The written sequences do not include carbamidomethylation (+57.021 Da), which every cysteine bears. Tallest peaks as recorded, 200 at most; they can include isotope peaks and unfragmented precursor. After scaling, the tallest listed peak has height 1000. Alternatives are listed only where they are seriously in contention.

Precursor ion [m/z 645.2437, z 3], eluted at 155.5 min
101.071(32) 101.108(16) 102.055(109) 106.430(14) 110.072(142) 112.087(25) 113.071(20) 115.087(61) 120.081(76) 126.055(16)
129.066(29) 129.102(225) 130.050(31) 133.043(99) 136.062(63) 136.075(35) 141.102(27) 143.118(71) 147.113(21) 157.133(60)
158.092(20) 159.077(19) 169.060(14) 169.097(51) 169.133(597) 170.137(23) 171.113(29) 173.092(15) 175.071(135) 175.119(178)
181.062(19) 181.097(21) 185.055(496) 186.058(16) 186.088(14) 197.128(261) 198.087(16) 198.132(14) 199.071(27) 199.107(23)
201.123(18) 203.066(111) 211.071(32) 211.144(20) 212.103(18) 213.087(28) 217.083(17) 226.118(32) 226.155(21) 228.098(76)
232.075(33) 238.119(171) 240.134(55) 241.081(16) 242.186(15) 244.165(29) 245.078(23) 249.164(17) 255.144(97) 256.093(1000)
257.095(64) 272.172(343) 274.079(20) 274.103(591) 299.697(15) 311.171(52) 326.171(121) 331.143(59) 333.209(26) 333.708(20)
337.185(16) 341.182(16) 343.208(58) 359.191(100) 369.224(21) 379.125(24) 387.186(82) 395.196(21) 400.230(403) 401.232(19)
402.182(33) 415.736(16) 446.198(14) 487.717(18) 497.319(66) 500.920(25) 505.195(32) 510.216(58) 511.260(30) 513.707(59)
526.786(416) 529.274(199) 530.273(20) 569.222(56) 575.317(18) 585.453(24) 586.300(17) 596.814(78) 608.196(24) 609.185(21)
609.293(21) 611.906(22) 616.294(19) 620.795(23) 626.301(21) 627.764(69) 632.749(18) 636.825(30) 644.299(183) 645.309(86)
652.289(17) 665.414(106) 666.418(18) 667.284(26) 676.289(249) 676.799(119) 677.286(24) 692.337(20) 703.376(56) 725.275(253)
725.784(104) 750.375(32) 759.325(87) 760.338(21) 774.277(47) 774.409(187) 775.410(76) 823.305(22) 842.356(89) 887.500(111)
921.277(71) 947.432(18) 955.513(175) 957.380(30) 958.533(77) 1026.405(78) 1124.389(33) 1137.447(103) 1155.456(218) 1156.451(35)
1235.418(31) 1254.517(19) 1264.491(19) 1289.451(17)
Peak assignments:
internal GA-CO	101.071
immonium E	102.055
immonium R-NH3	112.087
internal GA	129.066
internal AP-CO	141.102
y1-NH3	158.092
internal SA	159.077
internal AP	169.097
internal PV-CO	169.133
internal PV-CO M+1	170.137
a2	175.071
y1	175.119
b2-H2O	185.055
b2-H2O M+1	186.058
internal PV	197.128
internal PV M+1	198.132
b2	203.066
internal IP	211.144
internal DE-CO	217.083
internal GAP	226.118
internal DE	245.078
y2-NH3	255.144
b3-H2O	256.093
b3-H2O M+1	257.095
y2	272.172
b3	274.103
internal PVE	326.171
y3	343.208
a4	359.191
b4	387.186
y4	400.230
y4 M+1	401.232
y5-H2O	511.260
y5	529.274
y5 M+1	530.273
internal PVES[Phospho]D	608.196
y13-H3PO4++	725.275
y7	759.325
y8-H3PO4	842.356
y9-H3PO4	957.380
y10-H3PO4	1124.389
Candidates, best first:
1) DSAIPVES[Phospho]DT[Phospho]DDEGAPR	99%
Monoisotopic mass: 1932.7027 Da
Bonds covered: 9 of 16
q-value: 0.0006
Organism: Homo sapiens

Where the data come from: Species: Homo sapiens. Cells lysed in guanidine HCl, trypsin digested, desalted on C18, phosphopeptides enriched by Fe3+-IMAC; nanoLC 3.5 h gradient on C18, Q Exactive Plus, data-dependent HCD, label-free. Conditions of this sample: health: multiple myeloma; strain: AMO-1; extract: phosphopeptide enrichment (Fe3+-IMAC). Digest: trypsin. Precursors were fragmented using HCD; instrument: Q Exactive Plus.